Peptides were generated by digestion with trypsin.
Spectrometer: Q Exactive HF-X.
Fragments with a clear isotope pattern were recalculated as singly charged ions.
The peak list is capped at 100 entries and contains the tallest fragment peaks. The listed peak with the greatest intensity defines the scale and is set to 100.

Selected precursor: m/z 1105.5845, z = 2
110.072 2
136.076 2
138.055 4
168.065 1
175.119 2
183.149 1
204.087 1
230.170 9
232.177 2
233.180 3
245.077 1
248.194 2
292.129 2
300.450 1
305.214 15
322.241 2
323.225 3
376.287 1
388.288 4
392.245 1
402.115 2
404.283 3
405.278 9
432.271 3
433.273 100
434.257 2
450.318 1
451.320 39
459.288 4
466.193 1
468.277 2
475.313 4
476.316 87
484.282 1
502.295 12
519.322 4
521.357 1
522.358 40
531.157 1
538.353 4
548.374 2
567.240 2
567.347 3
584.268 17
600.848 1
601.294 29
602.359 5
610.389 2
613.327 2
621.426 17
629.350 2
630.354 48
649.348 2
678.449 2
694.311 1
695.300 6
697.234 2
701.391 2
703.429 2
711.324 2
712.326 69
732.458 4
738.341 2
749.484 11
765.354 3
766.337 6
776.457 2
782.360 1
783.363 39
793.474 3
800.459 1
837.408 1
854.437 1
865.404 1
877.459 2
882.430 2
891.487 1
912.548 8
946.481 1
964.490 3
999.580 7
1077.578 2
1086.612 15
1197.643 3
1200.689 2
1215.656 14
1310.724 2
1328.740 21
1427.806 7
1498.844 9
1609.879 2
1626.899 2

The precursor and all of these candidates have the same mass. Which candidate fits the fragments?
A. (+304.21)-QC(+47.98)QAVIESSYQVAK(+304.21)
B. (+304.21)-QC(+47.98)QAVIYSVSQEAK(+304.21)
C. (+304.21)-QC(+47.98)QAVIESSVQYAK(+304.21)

Select A ((+304.21)-QC(+47.98)QAVIESSYQVAK(+304.21)).

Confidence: 0.90
Labelled peaks:
  136.076 Imm-Y
  292.129 internal YQ
  305.214 intact tag
  405.278 a1
  433.273 b1
  451.320 y1
  466.193 internal SSYQ
  522.358 y2
  567.240 b2-NH3
  584.268 b2
  621.426 y3
  694.311 b3-H2O
  695.300 b3-NH3
  712.326 b3
  732.458 y4-NH3
  749.484 y4
  765.354 b4-H2O
  766.337 b4-NH3
  783.363 b4
  854.437 a5
  865.404 b5-NH3
  882.430 b5
  912.548 y5
  999.580 y6
  1086.612 y7
  1197.643 y8-H2O
  1215.656 y8
  1310.724 y9-H2O
  1328.740 y9
  1427.806 y10
  1498.844 y11
  1609.879 y12-NH3
  1626.899 y12